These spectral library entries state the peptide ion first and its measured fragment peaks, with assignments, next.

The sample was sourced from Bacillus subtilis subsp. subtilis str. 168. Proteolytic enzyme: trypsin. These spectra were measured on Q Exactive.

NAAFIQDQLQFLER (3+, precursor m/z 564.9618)
101.072 30 imm Q
108.064 12
111.014 13
120.081 76 imm F
158.094 14 a2
171.114 26
171.148 21
175.119 24 y1
186.088 41 b2
210.224 100
257.125 33 b3
304.167 14
314.172 17
404.192 34 b4
605.355 14
675.357 19
692.373 40 y5
805.463 23 y6
846.501 24
932.565 16
Confidence: secure, 99%